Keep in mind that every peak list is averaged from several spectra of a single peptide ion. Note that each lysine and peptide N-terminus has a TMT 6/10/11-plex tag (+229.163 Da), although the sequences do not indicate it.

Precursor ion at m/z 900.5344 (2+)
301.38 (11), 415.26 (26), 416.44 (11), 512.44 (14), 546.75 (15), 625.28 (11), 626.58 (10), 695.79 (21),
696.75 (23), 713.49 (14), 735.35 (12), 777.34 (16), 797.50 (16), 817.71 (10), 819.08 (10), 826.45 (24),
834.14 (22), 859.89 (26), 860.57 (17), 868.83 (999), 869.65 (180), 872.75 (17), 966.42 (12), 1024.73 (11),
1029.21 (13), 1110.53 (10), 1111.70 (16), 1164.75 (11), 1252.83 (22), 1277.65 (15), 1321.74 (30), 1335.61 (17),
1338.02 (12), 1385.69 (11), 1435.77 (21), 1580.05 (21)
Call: ANPLATILSAAM(+15.99)LLR (90%)
Modifications: oxidation on M12
Molecular formula: C77[13C]4H143N20[15N]O22S
Bonds covered: 3 of 14
Identified fragments:
b2: 415.26
b5: 696.75
b11: 1252.83

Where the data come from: The sample comes from Zea mays. Dissociation method: CID. Low-resolution MS/MS; allow 0.5 m/z on fragment masses.